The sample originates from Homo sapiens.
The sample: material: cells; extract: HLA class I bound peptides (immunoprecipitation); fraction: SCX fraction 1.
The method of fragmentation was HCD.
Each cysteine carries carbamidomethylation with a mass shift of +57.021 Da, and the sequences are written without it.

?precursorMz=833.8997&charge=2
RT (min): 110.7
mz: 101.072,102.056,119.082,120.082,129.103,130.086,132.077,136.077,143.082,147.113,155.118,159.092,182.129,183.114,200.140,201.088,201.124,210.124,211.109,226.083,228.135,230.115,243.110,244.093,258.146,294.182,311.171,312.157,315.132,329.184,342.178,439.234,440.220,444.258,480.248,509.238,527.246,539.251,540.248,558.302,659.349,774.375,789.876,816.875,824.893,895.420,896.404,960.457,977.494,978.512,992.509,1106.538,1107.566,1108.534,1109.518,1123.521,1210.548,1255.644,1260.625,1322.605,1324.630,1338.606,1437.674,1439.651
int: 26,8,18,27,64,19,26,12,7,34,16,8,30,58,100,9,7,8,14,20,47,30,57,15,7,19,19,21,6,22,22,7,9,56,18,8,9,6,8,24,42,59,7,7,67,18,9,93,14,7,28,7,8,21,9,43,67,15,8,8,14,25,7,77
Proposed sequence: QVTQSYWDTNPTRA (secure)
PTMs: none
Chemical formula: C72H107N21O25
Theoretical neutral mass: 1665.7747 Da
Precursor error: +6.1 ppm
Backbone bonds with an ion: 9 of 13
Observed mass: 1665.785 Da
Order not shown by the fragments: Q1-V2, P11-A14
Fragment ions: a1 (101.072), Imm-Y (136.077), Imm-W (159.092), int VT-H2O (183.114), a2 (200.140), int VT (201.124), b2-H2O (210.124), b2-NH3 (211.109), b2 (228.135), int TQ (230.115), b3-H2O (311.171), b3-NH3 (312.157), b3 (329.184), b4-H2O (439.234), b4-NH3 (440.220), y4 (444.258), b5-NH3 (527.246), y5 (558.302), y6 (659.349), y7 (774.375), precursor-H2O²⁺ (824.893), y8 (960.457), y9 (1123.521), y10 (1210.548), y11 (1338.606), y12 (1439.651)